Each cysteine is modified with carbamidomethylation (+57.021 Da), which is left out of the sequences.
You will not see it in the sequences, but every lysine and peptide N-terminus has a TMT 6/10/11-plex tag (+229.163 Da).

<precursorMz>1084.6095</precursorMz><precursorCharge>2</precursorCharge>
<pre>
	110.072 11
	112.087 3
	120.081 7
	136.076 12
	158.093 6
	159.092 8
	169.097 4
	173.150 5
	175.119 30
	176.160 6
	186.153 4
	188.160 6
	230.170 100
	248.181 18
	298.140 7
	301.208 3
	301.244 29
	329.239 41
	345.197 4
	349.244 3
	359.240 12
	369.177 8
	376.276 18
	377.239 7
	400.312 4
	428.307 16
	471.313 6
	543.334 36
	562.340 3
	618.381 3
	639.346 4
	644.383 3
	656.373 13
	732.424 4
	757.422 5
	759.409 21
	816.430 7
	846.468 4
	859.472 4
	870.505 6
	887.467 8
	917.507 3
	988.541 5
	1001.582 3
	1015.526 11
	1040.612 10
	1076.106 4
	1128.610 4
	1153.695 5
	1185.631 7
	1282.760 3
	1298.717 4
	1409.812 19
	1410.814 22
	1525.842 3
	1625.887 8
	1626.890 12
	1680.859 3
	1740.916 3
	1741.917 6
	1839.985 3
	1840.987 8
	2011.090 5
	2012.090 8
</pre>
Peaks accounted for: 175.119: y1 +R, 359.240: y3 +AL, 656.373: y6 +PAE, 757.422: y7 +T, 870.505: y8 +L, 1040.612: y10 +GI, 1153.695: y11 +L, 1409.812: y14 +GAQ, 1625.887: y16 +TD, 1740.916: y17 +D, 1839.985: y18 +V, 329.239: b1 +V, 428.307: b2 +V, 543.334: b3 +D, 644.383: b4 +T, 759.409: b5 +D, 816.430: b6 +G, 887.467: b7 +A, 1015.526: b8 +Q, 1128.610: b9 +L, 1185.631: b10 +G, 1298.717: b11 +I, 158.093: y1-NH3, 639.346: y6-NH3, 301.244: a1, 400.312: a2, 859.472: a7, 1076.106: p-NH3^2+, 169.097: int(PA), 298.140: int(PAE), 369.177: int(PAEA), 112.087: imm R-NH3, 230.170: cleaved tag, 1410.814: y14 isotope, 1626.890: y16 isotope, 1741.917: y17 isotope
Call: VVDTDGAQLGILTPAEALR
Probability correct: 0.99
Competing matches: none in contention
Modifications: only the fixed ones
Elemental formula: C92[13C]4H163N24[15N]O31
Theoretical neutral mass: 2167.2051 Da
Mass error: -0.3 ppm
Intensity explained: 74%
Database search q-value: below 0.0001
Protein: Translation initiation factor IF-3 (infC, Q31S72)
Species: Synechococcus elongatus
Precursor neutral mass: 2167.204 Da
Order not fixed by the main ion series: P14-E16, A17-L18

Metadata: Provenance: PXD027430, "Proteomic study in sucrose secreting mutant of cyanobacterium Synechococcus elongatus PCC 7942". The sample was prepared from Synechococcus elongatus PCC 7942 = FACHB-805. Protein pellets digested with trypsin in ammonium bicarbonate/trifluoroethanol after TCEP/iodoacetamide; C18 StageTip cleanup; TMT labelling, pooled, SepPak cleanup; nanoLC C18 125 min gradient; Q Exactive HF-X, top-10 HCD. Recorded for this sample: strain: PCC 7942. Protein cleavage by trypsin.